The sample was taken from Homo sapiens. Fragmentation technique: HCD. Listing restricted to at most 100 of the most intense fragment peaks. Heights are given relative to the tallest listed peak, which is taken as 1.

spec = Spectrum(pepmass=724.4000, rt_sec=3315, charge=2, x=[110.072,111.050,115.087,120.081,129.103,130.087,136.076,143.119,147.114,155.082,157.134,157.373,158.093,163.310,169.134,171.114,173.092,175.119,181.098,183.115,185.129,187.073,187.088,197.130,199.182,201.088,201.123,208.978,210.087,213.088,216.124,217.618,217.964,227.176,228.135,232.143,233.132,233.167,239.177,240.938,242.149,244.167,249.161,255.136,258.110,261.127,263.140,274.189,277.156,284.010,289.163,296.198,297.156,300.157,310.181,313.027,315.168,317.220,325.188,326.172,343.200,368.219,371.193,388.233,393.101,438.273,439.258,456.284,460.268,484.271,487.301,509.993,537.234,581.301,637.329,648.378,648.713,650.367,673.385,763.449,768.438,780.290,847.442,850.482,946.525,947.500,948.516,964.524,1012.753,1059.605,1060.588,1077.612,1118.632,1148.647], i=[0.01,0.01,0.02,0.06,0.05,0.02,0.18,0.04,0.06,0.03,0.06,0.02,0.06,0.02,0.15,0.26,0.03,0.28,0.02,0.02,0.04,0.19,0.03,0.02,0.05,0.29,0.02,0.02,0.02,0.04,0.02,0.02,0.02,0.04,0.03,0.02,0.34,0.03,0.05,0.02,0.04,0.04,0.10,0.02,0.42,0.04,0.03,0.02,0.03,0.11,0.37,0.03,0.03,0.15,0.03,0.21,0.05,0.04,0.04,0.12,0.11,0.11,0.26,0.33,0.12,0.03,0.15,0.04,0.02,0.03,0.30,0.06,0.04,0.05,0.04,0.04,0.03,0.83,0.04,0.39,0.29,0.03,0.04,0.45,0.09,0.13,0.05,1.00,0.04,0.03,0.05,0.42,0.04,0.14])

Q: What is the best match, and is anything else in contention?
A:
1. LGEALNSIYVVGGR	99%

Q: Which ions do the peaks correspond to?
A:
136.076,immonium Y
143.119,a2
157.134,internal AL-CO
158.093,y1-NH3
171.114,b2
173.092,internal EA-CO
175.119,y1
183.115,internal SI-H2O
185.129,internal AL
187.073,internal GE
201.088,internal EA
201.123,internal SI
228.135,internal LN
232.143,y2
249.161,internal IY-CO
258.110,internal GEA
263.140,internal YV
277.156,internal IY
289.163,y3
297.156,internal LNS-H2O
300.157,b3
315.168,internal LNS
343.200,a4
371.193,b4
388.233,y4
487.301,y5
581.301,b6-NH3
650.367,y6
763.449,y7
850.482,y8
946.525,y9-H2O
947.500,y9-NH3
964.524,y9
1059.605,y10-H2O
1077.612,y10
1148.647,y11